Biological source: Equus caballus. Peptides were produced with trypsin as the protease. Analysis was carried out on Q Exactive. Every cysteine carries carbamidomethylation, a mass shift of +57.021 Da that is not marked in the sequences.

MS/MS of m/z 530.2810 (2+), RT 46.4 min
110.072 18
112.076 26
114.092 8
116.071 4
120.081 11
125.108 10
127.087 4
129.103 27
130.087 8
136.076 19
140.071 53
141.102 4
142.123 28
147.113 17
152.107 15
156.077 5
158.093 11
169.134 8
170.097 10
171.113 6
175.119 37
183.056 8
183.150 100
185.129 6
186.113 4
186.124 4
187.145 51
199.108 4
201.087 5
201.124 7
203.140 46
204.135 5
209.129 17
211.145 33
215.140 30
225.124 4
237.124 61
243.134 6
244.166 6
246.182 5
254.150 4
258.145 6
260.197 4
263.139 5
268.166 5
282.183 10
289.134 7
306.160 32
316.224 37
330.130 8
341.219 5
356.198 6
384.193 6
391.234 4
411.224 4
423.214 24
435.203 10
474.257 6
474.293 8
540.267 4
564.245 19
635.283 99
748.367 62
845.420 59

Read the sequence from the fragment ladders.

The precursor sits at m/z 530.2810 with charge 2+, so the neutral mass is 1058.547 Da.

y ions in order from the C-terminus, measured from water plus a proton (19.018):
y1 175.119: +156.101 = R
y2 306.160: +131.041 = M
y3 435.203: +129.043 = E
y4 564.245: +129.042 = E
y5 635.283: +71.038 = A
y6 748.367: +113.084 = L/I
y7 845.420: +97.053 = P
From the end of the y ladder to the whole peptide (MH+): 214.13 = a gap consistent with L/I + T

Reading, N- to C-terminus: <214.13>PLAEEMR (unresolved stretches are given as masses). Mass does not tell L from I, so L stands for either.

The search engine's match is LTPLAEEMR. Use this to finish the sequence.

LT weighs 214.132, for the gap of 214.13.
Its calculated mass is 1058.543 Da, and the precursor gives 1058.547.

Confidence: firm
Interpreted peaks:
158.09  y1-NH3
175.12  y1
187.15  a2
215.14  b2
282.18  int(PLA)
289.13  y2-NH3
306.16  y2
330.13  int(AEE)
411.22  int(PLAE)
423.21  y7++
435.20  y3
540.27  int(PLAEE)
564.25  y4
635.28  y5
748.37  y6
845.42  y7